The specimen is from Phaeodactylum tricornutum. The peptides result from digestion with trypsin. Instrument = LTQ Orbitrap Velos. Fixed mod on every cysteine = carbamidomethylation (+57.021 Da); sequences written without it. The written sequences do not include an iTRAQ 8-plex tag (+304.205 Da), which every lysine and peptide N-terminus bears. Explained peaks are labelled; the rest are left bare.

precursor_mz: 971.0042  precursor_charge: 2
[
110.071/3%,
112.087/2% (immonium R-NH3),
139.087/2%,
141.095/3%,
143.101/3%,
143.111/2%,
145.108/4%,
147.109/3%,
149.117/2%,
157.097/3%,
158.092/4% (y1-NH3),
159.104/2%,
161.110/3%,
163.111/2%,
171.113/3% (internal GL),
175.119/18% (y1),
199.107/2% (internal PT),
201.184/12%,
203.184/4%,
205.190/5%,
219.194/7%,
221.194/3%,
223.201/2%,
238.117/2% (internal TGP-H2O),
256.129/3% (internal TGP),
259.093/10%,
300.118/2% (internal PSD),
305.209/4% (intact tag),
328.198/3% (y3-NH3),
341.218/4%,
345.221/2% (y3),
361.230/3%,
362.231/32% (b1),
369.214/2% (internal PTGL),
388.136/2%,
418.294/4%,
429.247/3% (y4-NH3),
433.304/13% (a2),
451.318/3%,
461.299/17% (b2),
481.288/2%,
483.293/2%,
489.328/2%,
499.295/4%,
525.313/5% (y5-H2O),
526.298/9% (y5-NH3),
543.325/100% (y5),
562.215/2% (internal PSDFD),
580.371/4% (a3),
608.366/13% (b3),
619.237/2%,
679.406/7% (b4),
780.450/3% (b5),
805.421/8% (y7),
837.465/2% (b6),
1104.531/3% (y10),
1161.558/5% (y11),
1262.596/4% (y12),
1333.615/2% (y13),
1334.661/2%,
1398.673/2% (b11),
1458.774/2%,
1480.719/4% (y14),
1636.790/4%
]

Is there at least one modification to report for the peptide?
Modifications to report: none.

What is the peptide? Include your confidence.
- GVFATGPSDFDPTGLR (0.99)

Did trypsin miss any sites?
No missed cleavages.

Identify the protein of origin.
Uncharacterized protein (PTTT1_LOCUS23748, A0A8J9S9J5), residues 198 to 213.

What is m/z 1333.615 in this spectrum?
You are looking at y13 at m/z 1333.615, which corresponds to the last 13 residues (ATGPSDFDPTGLR), charge 1+.

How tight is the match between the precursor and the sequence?
Calculated m/z: 971.0046; error: -0.4 ppm.